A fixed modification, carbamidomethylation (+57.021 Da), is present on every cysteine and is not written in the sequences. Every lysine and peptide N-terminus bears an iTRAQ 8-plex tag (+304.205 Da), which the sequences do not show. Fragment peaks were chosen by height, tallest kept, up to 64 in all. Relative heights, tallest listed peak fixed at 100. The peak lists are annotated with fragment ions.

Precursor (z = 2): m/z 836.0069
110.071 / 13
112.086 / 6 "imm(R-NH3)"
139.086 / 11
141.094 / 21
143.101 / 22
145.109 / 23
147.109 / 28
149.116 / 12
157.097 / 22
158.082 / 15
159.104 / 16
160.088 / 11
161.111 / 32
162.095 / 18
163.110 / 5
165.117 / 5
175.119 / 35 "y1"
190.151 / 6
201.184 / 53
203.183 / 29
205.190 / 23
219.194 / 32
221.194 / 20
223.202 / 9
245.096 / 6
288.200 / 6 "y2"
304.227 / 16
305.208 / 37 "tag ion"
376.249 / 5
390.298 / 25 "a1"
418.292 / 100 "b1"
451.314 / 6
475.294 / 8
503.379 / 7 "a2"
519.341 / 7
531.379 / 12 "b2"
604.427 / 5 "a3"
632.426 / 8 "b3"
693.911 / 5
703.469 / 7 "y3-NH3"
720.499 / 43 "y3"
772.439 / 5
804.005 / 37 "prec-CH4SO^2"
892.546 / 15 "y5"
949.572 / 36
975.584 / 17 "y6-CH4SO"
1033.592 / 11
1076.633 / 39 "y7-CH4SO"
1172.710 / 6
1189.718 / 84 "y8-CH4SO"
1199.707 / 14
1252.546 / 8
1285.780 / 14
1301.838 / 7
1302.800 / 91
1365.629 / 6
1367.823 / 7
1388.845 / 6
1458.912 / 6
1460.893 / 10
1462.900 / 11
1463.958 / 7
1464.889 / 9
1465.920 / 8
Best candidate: ILTM[+15.9949]GDKLR [99%]
Elemental formula: C59[13C]14H131N19[15N]2O20S | Calculated mass: 1670.0010 Da | Mass error: -1.1 ppm | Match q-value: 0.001

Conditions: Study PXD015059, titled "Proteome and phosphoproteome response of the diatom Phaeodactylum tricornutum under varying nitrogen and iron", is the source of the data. The biological source of the sample is Phaeodactylum tricornutum. The sample: material: cells. Proteins were proteolysed with trypsin. Data acquired on LTQ Orbitrap Velos.